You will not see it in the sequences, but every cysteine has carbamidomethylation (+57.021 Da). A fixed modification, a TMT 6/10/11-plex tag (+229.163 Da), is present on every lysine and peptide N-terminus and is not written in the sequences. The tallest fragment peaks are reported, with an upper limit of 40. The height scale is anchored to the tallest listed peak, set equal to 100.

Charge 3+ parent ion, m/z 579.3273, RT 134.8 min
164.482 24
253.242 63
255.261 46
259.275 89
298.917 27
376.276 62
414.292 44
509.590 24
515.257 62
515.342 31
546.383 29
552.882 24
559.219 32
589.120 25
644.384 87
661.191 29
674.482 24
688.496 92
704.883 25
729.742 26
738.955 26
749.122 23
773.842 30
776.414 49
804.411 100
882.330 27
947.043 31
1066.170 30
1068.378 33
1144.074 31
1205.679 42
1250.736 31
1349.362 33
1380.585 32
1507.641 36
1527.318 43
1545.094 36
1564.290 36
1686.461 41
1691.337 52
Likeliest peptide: ALTECLDASGLK
Certainty: very high, 99%
Next best: n/a
Calculated monoisotopic mass: 1734.9592 Da
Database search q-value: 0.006
From protein: threonine--tRNA ligase (MGAL_10B042601, A0A8B6C556)
Residues: 524-535
Peak assignments: y1 +K at 376.276, y3 +GL at 546.383, b2 +AL at 414.292, b3 +T at 515.342, b4 +E at 644.384, b5 +C at 804.411

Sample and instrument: The material is from Mytilus galloprovincialis. The digestion used trypsin. What were the spectra measured on? LTQ Orbitrap Elite.